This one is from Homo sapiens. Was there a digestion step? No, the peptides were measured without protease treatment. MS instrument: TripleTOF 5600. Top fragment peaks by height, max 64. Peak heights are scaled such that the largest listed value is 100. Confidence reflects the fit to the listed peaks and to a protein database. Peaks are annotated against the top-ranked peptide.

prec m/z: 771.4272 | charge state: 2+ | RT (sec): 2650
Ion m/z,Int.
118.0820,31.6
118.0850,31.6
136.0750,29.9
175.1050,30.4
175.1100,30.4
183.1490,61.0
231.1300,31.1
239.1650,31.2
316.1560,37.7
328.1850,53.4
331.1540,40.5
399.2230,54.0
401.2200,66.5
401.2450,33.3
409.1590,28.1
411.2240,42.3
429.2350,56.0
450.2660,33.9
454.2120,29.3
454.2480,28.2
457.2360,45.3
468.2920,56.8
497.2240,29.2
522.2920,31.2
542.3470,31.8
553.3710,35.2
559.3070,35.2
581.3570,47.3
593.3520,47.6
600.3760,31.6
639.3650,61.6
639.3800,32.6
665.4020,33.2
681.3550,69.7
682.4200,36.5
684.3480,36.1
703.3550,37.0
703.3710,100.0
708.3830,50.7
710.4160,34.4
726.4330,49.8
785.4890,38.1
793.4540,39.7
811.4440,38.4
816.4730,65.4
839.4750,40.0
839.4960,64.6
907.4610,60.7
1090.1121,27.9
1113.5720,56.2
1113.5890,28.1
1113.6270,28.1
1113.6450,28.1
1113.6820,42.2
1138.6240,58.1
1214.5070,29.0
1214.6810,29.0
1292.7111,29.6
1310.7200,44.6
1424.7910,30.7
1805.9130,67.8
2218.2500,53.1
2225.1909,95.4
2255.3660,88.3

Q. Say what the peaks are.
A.
| m/z | ion |
|---|---|
| 118.0850 | y1 |
| 175.1100 | y2 |
| 316.1560 | internal-DVT |
| 328.1850 | b3 |
| 399.2230 | internal-TPLS |
| 401.2450 | a4 |
| 411.2240 | b4-18 |
| 429.2350 | b4 |
| 639.3650 | b6 |
| 703.3550 | y8 |
| 708.3830 | b7-18 |
| 816.4730 | y9 |
| 839.4960 | b8 |
| 1113.6270 | y12 |
| 1138.6240 | b11 |
| 1214.6810 | y13 |
| 1292.7111 | b13-18 |
| 1310.7200 | b13 |
| 1424.7910 | b15 |

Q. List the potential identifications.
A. LDVTPLSLGIETAGGV
How sure: very strong, 99%